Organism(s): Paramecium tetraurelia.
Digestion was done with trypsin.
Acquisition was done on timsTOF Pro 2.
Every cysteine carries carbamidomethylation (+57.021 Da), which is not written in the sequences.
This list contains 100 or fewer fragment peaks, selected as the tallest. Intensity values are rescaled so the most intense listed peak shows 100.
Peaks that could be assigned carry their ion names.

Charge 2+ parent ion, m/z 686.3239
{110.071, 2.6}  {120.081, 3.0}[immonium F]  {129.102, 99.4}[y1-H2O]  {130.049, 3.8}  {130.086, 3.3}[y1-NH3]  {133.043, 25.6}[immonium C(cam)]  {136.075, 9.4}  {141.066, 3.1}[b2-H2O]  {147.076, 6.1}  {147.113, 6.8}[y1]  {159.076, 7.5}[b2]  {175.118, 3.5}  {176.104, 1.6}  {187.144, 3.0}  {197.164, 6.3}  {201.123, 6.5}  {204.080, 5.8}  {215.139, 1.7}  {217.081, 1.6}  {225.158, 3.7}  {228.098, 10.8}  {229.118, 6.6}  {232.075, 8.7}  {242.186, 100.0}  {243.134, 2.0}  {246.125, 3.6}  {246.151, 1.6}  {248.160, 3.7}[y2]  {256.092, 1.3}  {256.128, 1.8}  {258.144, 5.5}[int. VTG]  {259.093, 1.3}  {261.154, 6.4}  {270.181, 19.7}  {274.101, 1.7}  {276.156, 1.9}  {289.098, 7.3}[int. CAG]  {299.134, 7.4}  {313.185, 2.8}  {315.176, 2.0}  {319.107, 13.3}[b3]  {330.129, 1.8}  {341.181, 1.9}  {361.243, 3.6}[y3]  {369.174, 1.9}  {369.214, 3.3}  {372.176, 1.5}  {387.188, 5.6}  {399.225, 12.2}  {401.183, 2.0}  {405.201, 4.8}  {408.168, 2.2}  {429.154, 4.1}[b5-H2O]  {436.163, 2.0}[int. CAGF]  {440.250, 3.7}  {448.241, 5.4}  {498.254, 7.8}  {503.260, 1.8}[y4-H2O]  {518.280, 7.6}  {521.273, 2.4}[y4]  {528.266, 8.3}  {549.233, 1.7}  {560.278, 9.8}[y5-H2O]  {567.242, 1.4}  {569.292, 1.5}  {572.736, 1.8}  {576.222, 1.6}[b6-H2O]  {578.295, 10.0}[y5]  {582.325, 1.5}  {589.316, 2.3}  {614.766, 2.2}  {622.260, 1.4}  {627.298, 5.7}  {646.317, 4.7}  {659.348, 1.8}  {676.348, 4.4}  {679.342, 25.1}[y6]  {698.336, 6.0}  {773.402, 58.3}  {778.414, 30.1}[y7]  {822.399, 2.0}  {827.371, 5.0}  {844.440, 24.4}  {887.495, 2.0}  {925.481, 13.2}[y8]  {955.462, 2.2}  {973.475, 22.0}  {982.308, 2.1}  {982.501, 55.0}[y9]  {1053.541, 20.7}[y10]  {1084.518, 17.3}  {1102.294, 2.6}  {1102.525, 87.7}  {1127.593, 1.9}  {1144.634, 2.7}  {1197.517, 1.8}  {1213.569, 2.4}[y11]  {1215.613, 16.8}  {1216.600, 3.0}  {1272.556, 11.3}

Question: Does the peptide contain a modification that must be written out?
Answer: Nope.

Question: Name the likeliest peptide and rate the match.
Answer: SACAGFVTGCITK (very high)